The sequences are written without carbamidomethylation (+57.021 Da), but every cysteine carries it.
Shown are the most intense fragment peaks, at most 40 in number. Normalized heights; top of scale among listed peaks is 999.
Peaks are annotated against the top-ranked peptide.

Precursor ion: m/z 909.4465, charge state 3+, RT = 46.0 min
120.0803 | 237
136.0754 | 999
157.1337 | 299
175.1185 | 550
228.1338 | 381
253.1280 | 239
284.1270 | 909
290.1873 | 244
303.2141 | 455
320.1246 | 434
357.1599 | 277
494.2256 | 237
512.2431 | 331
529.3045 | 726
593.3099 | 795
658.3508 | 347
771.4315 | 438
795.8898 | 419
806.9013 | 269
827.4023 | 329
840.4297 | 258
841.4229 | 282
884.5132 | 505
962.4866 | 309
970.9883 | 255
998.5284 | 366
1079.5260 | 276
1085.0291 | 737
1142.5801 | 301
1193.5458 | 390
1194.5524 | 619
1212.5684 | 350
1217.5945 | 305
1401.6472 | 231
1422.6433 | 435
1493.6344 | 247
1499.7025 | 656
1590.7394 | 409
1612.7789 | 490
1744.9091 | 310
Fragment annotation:
175.1185: y1 +R
303.2141: y2 +K
827.4023: y6
1212.5684: y9 +EQQ
1499.7025: y12 +SSL
1612.7789: y13 +L
806.9013: y13^2
970.9883: y16^2 +QSI
1085.0291: y18^2 +PM
1401.6472: b14
1194.5524: y9-18
962.4866: y16-17^2
157.1337: a2
357.1599: int PMQ
Peptide: ALGSNDPMQSILSSLEQQHEEEKR
Confidence in the match: strong, 90%
Close rivals: n/a
Mods: none | Chemical formula: C112H184N34O43S | Theoretical neutral mass: 2725.2977 Da | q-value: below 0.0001 | From protein: Kinesin family member 13B (Kif13b, A0A286YCV9) | Location: 600-623

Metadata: organism=Mus musculus. Recorded for this sample: material: liver; extract: carbamyl-lysine peptide immunoenrichment. The enzyme used for digestion was trypsin. MS2 spectra: HCD, acquired on Orbitrap Fusion Lumos.